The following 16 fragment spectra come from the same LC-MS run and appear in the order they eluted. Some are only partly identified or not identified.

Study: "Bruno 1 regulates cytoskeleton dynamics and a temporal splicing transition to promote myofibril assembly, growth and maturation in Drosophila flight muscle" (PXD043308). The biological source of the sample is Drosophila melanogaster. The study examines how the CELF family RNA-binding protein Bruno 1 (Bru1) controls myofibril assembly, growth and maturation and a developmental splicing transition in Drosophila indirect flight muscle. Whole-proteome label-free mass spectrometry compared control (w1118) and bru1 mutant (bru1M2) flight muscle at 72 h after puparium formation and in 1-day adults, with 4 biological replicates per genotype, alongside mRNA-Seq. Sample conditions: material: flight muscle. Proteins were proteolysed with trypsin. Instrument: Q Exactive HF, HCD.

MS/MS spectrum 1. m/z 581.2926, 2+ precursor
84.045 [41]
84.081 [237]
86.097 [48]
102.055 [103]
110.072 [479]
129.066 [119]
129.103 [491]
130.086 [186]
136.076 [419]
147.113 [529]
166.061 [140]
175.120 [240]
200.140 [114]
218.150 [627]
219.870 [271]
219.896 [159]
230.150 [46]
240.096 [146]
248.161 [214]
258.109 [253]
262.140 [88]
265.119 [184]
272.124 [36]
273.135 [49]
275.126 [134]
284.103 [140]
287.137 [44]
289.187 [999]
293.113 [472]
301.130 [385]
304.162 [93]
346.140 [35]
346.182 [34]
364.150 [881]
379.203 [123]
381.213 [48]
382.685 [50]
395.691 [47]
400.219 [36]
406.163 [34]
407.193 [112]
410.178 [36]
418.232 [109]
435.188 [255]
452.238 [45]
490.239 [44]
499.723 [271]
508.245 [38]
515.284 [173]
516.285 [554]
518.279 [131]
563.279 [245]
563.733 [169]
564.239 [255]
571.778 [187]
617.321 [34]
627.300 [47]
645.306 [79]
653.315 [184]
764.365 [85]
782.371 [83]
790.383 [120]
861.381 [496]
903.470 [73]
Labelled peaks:
- y1+, 147.113
- y2+, 248.161
- y3+, 379.203
- y5+, 653.315
- y6+, 790.383
- y6++, 395.691
- y7+, 903.470
- y7++, 452.238
- b2+, 258.109
- b4+, 508.245
- b5+, 645.306
- b6+, 782.371
- y1-H2O+, 129.103
- y1-NH3+, 130.086
- y2-H2O+, 230.150
- b2-H2O+, 240.096
- b4-H2O+, 490.239
- b5-H2O+, 627.300
- b6-H2O+, 764.365
- b6-H2O++, 382.685
- a1+, 102.055
- a5+, 617.321
- precursor-H2O++, 571.778
- internal HHM, 406.163
- E-H2O immonium, 84.045
- K-NH3 immonium, 84.081
- L/I immonium, 86.097
- H immonium, 110.072
Plausible peptides:
1. EQIHHHMTK via the M+1 peak [good, 90%]

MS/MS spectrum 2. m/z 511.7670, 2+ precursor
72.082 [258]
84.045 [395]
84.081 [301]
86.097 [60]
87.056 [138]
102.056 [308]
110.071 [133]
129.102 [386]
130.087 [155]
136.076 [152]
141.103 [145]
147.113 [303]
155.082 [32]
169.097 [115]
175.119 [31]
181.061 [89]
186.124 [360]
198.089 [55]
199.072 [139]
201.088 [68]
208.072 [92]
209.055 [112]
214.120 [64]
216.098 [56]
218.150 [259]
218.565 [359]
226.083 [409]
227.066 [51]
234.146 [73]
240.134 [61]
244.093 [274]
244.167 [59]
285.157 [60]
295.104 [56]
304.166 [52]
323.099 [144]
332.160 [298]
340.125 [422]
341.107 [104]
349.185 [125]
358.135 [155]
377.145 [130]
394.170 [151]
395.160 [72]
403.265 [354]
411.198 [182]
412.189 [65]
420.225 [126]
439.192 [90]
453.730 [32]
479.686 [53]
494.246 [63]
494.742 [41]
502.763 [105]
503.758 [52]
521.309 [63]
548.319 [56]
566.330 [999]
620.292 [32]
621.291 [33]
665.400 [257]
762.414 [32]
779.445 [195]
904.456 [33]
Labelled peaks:
- y1+, 147.113
- y2+, 218.150
- y3+, 403.265
- y4+, 566.330
- y5+, 665.400
- y6+, 779.445
- b2+, 244.093
- b3+, 358.135
- y1-H2O+, 129.102
- y1-NH3+, 130.087
- y4-H2O+, 548.319
- y6-NH3+, 762.414
- b2-H2O+, 226.083
- b2-NH3+, 227.066
- b3-H2O+, 340.125
- b3-NH3+, 341.107
- b4-H2O+, 439.192
- a1+, 102.056
- a2+, 216.098
- precursor-H2O++, 502.763
- internal NV-CO, 186.124
- internal NV, 214.120
- internal YK(cam), 349.185
- internal YK(cam)A, 420.225
- V immonium, 72.082
- E-H2O immonium, 84.045
- K-NH3 immonium, 84.081
- N immonium, 87.056
- Y immonium, 136.076
Plausible peptides:
1. ENNVYK(cam)AK [good, 90%]

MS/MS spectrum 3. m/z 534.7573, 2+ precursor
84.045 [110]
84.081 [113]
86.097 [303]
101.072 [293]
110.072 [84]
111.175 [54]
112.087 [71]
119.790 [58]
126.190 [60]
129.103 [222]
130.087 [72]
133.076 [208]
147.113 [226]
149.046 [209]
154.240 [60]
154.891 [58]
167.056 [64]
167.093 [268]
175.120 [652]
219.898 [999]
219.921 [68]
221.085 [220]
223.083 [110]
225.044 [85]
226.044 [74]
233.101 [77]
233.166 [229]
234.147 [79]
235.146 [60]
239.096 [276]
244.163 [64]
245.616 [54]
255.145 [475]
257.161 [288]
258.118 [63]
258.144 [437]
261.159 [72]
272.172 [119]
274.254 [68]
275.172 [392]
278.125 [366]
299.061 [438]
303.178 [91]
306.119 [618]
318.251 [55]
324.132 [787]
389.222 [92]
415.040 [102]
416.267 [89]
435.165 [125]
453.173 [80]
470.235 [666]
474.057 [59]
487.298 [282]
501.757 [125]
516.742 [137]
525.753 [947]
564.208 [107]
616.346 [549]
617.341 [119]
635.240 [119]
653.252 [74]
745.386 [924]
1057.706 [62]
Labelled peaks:
- y1+, 175.120
- y2+, 303.178
- y3+, 416.267
- y4+, 487.298
- y5+, 616.346
- y6+, 745.386
- y7++, 470.235
- b2+, 324.132
- b3+, 453.173
- b5+, 653.252
- b2-H2O+, 306.119
- b3-H2O+, 435.165
- b4-H2O+, 564.208
- b5-H2O+, 635.240
- precursor-H2O++, 525.753
- E-H2O immonium, 84.045
- L/I immonium, 86.097
- Q immonium, 101.072
- H immonium, 110.072
- R-NH3 immonium, 112.087
Plausible peptides:
1. EH(cam)EEAIQR [fair, 75%]

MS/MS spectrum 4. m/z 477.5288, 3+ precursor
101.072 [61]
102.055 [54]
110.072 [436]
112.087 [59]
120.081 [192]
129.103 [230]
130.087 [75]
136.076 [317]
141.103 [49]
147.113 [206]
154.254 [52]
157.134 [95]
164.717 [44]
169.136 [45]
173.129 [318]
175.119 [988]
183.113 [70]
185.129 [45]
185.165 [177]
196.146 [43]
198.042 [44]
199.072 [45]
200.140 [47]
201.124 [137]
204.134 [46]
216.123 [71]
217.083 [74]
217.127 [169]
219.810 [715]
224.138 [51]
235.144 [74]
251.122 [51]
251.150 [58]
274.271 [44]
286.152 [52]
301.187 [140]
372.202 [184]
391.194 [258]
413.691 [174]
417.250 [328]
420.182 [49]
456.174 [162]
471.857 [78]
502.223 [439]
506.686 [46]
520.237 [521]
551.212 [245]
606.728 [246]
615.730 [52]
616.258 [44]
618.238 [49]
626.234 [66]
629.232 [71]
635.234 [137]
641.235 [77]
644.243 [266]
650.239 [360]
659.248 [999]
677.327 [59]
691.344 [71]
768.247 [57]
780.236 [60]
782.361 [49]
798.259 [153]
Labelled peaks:
- y1+, 175.119
- y3+, 391.194
- y4+, 520.237
- y10++, 551.212
- y11++, 615.730
- y12++, 659.248
- b2+, 201.124
- y2-H2O+, 286.152
- y4-H2O+, 502.223
- y7-NH3+, 798.259
- y9-H2O++, 506.686
- y11-H2O++, 606.728
- y12-H2O++, 650.239
- b2-H2O+, 183.113
- a2+, 173.129
- precursor-NH3+++, 471.857
- internal SE-H2O, 199.072
- internal SE, 217.083
- Q immonium, 101.072
- E immonium, 102.055
- R-NH3 immonium, 112.087
Plausible peptides:
1. LSEASQAADESER with a calcium ion in place of two protons (+37.947 Da); the site is not settled [good, 90%]

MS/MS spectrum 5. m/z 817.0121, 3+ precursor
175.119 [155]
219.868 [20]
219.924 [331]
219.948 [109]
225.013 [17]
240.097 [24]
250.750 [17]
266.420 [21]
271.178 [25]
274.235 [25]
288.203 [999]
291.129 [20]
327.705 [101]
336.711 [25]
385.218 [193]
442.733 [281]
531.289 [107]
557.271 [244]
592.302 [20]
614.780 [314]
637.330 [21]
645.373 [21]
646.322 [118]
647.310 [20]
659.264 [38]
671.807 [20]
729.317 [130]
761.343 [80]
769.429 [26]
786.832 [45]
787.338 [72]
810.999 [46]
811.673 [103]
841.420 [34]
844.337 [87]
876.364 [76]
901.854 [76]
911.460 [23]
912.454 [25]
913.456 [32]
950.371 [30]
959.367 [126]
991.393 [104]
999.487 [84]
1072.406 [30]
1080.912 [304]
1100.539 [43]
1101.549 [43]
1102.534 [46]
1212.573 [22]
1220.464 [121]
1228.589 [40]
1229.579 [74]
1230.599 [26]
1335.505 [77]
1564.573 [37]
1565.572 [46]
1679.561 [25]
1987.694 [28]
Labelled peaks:
- y1+, 175.119
- y2+, 288.203
- y4+, 531.289
- y5+, 646.322
- y6+, 761.343
- y7+, 876.364
- y8+, 991.393
- y10+, 1220.464
- y11+, 1335.505
- y13+, 1564.573
- y14+, 1679.561
- b5++, 327.705
- b6+, 769.429
- b6++, 385.218
- b7++, 442.733
- b9++, 557.271
- b10++, 614.780
- b11++, 671.807
- b12++, 729.317
- b13++, 786.832
- b14++, 844.337
- b15++, 901.854
- b16++, 959.367
- b18++, 1080.912
- y2-NH3+, 271.178
- b16-H2O++, 950.371
- b18-NH3++, 1072.406
- precursor-NH3+++, 810.999
- b13++ iso1, 787.338
- y13+ iso1, 1565.572
Plausible peptides:
1. LLRRDDDNDDNDDDDDQDIR via the M+1 peak [firm, 99%]

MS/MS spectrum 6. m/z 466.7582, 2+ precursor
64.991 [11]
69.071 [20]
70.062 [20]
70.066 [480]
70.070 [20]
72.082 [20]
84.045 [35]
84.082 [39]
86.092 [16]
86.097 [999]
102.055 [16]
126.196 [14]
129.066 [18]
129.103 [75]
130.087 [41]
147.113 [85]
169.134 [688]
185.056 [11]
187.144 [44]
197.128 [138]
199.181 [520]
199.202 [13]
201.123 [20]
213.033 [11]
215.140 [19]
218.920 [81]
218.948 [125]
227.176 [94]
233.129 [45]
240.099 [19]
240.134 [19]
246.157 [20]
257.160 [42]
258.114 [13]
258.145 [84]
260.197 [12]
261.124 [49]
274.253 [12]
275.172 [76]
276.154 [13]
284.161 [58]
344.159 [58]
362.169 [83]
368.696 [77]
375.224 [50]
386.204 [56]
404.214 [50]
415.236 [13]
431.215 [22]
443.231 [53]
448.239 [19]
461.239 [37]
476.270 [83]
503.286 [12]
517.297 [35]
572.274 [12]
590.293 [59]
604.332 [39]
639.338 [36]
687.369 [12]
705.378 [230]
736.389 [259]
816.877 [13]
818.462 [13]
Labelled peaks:
- y1+, 147.113
- y2+, 276.154
- y3+, 375.224
- y4+, 476.270
- y5+, 639.338
- y6+, 736.389
- y6++, 368.696
- b2+, 197.128
- y1-H2O+, 129.103
- y1-NH3+, 130.087
- y2-H2O+, 258.145
- a2+, 169.134
- internal PYT-H2O, 344.159
- internal PYT, 362.169
- internal VPYT, 461.239
- P immonium, 70.066
- V immonium, 72.082
- E-H2O immonium, 84.045
- K-NH3 immonium, 84.082
- E immonium, 102.055
Plausible peptides:
1. PVPYTVEK [firm, 99%]

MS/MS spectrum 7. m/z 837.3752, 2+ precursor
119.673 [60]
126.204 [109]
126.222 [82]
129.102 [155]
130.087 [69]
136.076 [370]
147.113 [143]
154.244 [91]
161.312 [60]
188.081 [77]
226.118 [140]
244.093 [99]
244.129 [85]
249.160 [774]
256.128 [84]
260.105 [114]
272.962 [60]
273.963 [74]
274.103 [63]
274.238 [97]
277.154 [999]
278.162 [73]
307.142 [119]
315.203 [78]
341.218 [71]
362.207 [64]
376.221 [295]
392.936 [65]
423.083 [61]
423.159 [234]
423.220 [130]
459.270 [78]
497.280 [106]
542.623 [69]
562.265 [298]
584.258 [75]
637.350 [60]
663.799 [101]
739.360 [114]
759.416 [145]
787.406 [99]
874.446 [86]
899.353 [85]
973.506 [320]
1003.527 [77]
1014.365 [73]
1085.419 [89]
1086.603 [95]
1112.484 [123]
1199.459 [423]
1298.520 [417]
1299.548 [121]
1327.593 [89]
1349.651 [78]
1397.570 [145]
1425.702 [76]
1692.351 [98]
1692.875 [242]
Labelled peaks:
- y1+, 147.113
- y2+, 307.142
- y5+, 562.265
- y8+, 899.353
- y9+, 1014.365
- y10+, 1085.419
- y11+, 1199.459
- y12+, 1298.520
- b2+, 277.154
- b3+, 376.221
- b10+, 1112.484
- y1-H2O+, 129.102
- y1-NH3+, 130.087
- a2+, 249.160
- internal PGT, 256.128
- Y immonium, 136.076
Plausible peptides:
1. YLVVNADEGEPGTC(cam)K with a sodium ion in place of a proton (+21.982 Da) (unlocalised) [good, 90%]

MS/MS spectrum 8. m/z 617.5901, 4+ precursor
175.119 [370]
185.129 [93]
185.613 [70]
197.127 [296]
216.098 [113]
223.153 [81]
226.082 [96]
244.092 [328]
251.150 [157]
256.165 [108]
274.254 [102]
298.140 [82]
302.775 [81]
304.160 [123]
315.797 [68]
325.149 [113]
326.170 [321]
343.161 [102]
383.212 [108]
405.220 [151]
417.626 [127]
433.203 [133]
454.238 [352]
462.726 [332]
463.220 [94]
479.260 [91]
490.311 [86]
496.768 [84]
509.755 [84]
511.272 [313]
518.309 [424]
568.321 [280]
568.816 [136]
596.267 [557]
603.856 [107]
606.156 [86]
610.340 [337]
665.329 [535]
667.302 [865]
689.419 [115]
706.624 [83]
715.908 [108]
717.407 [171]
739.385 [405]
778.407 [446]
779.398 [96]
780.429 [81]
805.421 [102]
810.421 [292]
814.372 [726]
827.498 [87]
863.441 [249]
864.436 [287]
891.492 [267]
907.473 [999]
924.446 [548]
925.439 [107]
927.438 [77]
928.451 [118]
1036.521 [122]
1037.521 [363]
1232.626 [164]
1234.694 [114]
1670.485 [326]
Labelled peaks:
- y1+, 175.119
- y3+, 383.212
- y4+, 511.272
- y5+, 610.340
- y6+, 739.385
- y7+, 810.421
- y8+, 907.473
- y8++, 454.238
- y9+, 1036.521
- y11+, 1232.626
- b4+, 405.220
- b5+, 518.309
- b8+, 827.498
- b11++, 568.321
- b12+, 1234.694
- b14++, 715.908
- b15++, 780.429
- y9-H2O++, 509.755
- a5+, 490.311
- internal EPA, 298.140
- internal PVE, 326.170
- y9+ iso1, 1037.521
Plausible peptides:
1. GPIHIPVIHNGVPVEPAEVQHAR via the M+1 peak [firm, 99%]

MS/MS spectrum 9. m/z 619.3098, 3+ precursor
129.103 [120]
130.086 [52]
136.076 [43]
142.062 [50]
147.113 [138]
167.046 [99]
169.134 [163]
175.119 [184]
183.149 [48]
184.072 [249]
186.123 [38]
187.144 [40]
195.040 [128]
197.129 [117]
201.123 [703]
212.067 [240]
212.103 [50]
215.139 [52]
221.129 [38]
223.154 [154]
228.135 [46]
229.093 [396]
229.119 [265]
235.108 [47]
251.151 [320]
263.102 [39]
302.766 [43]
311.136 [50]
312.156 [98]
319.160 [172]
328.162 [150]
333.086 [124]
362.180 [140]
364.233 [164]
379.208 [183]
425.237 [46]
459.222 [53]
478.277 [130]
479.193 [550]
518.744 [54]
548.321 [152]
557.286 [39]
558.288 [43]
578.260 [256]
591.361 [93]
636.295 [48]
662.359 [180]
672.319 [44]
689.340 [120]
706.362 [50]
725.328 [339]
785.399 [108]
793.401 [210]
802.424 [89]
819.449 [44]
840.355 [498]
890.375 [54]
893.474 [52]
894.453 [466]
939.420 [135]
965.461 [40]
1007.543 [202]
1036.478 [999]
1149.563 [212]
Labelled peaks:
- y1+, 147.113
- y3+, 319.160
- y4+, 479.193
- y5+, 578.260
- y6+, 725.328
- y7+, 840.355
- y8+, 939.420
- y9+, 1036.478
- y9++, 518.744
- y10+, 1149.563
- b2+, 229.093
- b3+, 328.162
- b6+, 706.362
- b7+, 819.449
- y1-H2O+, 129.103
- y1-NH3+, 130.086
- b2-NH3+, 212.067
- b3-NH3+, 311.136
- b6-NH3+, 689.340
- b7-NH3+, 802.424
- b10-NH3++, 557.286
- internal PV-CO, 169.134
- internal PV, 197.129
- internal LH-CO, 223.154
- internal VQ, 228.135
- internal DF-CO, 235.108
- internal LH, 251.151
- internal DF, 263.102
- internal PVD, 312.156
- internal C(cam)GD, 333.086
- internal LHL, 364.233
- internal QLH, 379.208
- internal LPVD, 425.237
- internal PVDF, 459.222
- internal VQLH, 478.277
Plausible peptides:
1. NNVQLHLPVDFVC(cam)GDK via the M+1 peak [firm, 99%]

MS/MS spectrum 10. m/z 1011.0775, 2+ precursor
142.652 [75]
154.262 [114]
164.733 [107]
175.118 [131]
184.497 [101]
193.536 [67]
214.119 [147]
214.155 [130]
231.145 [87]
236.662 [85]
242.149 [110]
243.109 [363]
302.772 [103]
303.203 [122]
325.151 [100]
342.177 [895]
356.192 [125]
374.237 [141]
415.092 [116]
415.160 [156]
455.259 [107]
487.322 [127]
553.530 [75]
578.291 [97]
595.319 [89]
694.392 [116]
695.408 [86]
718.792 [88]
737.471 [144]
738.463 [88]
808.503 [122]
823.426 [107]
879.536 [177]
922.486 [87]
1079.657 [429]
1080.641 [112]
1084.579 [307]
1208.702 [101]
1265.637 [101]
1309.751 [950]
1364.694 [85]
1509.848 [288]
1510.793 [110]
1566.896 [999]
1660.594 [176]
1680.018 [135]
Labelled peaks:
- y2+, 303.203
- y3+, 374.237
- y4+, 487.322
- y6+, 737.471
- y7+, 808.503
- y8+, 879.536
- y10+, 1079.657
- y11+, 1208.702
- y12+, 1309.751
- y14+, 1509.848
- y15+, 1566.896
- b2+, 214.119
- b3+, 342.177
- b4+, 455.259
- b3-NH3+, 325.151
- b6-H2O+, 595.319
- b7-H2O+, 694.392
- internal QI-CO, 214.155
- internal QI, 242.149
- internal NQ, 243.109
- internal NQI, 356.192
Plausible peptides:
1. VNQIGTVTESIAAHLLAK(fo)K [good, 90%]

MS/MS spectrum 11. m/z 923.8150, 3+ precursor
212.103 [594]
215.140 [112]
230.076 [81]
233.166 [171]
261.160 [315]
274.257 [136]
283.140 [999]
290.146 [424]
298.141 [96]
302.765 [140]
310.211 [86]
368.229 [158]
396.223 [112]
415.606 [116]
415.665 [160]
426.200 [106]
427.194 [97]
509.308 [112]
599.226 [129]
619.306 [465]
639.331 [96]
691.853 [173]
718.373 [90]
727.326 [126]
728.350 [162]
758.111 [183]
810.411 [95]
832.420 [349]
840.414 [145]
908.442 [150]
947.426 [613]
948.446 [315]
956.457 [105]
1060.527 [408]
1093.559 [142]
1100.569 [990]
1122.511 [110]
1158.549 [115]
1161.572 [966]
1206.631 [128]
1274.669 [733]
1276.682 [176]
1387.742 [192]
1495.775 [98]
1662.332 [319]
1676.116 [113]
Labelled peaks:
- y2+, 290.146
- y5+, 619.306
- y6+, 718.373
- y7+, 832.420
- y9+, 1060.527
- y10+, 1161.572
- y11+, 1274.669
- y12+, 1387.742
- b2+, 261.160
- b10+, 1100.569
- b13++, 691.853
- b14+, 1495.775
- a2+, 233.166
- internal PN, 212.103
- internal LT, 215.140
- internal DN, 230.076
- internal PNA, 283.140
- internal PNAI, 396.223
- internal PNAIL, 509.308
Plausible peptides:
1. FILKPDDN(deam)GVPNAILTLDNVTLDDR [fair, 80%]

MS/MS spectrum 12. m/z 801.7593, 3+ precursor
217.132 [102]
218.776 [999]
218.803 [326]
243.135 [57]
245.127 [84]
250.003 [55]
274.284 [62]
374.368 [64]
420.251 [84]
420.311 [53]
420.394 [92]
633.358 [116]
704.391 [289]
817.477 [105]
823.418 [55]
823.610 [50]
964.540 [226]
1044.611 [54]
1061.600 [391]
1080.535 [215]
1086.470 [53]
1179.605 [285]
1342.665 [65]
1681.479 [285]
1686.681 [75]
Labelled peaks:
- y6+, 633.358
- y7+, 704.391
- y8+, 817.477
- y9+, 964.540
- y10+, 1061.600
- b9+, 1080.535
- b10+, 1179.605
- b11+, 1342.665
Plausible peptides:
1. KN(deam)FVQIDSFVYPFIAGTNTIK [tentative, 55%]
2. KNFVQ(deam)IDSFVYPFIAGTNTIK [speculative, 30%]
The doubt is over which residue is modified.

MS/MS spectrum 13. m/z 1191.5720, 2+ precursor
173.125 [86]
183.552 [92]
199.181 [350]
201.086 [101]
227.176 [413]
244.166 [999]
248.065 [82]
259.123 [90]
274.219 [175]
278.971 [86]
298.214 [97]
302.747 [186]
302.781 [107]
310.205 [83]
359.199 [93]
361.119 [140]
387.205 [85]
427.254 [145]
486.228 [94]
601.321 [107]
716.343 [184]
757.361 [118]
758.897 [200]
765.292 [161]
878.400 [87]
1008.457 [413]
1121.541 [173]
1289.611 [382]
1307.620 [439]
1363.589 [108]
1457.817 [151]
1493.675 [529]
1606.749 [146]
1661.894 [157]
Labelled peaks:
- y2+, 244.166
- y3+, 359.199
- y5+, 601.321
- y6+, 716.343
- y8+, 1008.457
- y9+, 1121.541
- y10+, 1307.620
- y12+, 1493.675
- y13+, 1606.749
- b2+, 227.176
- b3+, 298.214
- b4+, 427.254
- y10-H2O+, 1289.611
- b7-H2O+, 757.361
- a2+, 199.181
- internal AE, 201.086
- internal AEC(cam), 361.119
Plausible peptides:
1. LLAEC(cam)STLGEWLYEDLEDPK via the M+1 peak [firm, 99%]

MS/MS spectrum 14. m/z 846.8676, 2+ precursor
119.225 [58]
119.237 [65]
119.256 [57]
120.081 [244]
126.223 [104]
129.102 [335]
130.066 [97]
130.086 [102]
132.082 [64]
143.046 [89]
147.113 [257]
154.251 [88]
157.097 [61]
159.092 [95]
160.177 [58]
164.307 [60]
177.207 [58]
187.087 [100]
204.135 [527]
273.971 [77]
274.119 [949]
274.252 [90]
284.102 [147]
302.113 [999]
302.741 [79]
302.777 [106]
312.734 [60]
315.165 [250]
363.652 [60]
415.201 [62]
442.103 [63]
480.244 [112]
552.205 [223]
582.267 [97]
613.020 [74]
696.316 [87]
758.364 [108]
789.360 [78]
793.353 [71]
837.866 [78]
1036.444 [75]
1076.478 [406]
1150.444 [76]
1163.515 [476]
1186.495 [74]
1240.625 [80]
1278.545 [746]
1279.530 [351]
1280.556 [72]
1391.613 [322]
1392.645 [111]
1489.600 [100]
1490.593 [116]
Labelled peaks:
- y1+, 147.113
- y2+, 204.135
- y7+, 793.353
- y9+, 1076.478
- y10+, 1163.515
- y10++, 582.267
- y11+, 1278.545
- y12+, 1391.613
- y12++, 696.316
- y13++, 789.360
- b2+, 302.113
- b3+, 415.201
- b12+, 1489.600
- y1-H2O+, 129.102
- y1-NH3+, 130.086
- b2-H2O+, 284.102
- a2+, 274.119
- precursor-H2O++, 837.866
- F immonium, 120.081
- W immonium, 159.092
- b12+ iso1, 1490.593
Plausible peptides:
1. DWLDSPWSGFFEGK + a sodium ion in place of a proton (+21.982 Da) (site open) [good, 90%]

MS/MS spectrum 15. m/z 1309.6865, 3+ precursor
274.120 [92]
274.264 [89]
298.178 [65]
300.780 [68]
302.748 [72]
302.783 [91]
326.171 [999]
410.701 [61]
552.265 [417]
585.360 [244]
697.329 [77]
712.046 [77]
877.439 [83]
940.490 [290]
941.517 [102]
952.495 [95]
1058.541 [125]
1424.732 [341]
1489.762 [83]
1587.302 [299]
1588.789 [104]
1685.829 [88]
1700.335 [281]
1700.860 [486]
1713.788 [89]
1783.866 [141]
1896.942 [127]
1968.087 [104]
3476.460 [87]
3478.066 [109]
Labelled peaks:
- y5+, 585.360
- y8+, 940.490
- y15+, 1783.866
- y16+, 1896.942
- y25++, 1424.732
- y28++, 1587.302
- y30++, 1700.335
- b3+, 298.178
- internal PVEPE, 552.265
- internal PELEEV, 697.329
Plausible peptides:
1. SLPVEPEPVEPELEEVAIAIVEQTEEKPEEPVIEK via the M+2 peak [tentative, 60%]

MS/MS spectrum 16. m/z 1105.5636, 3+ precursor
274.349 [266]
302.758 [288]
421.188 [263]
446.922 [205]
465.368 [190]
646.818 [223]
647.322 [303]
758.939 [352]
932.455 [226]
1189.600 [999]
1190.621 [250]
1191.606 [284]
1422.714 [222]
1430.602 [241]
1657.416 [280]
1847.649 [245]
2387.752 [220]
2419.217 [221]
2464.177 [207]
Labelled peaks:
- y3+, 421.188
- y10+, 1189.600
- y21++, 1191.606
- b8+, 932.455
- b12+, 1422.714
- b11-NH3++, 646.818
- b11-NH3++ iso1, 647.322
Plausible peptides:
1. DIRDVADFLYTILSDSATQPC(cam)SVLVLC(cam)NK via the M+1 peak [tentative, 60%]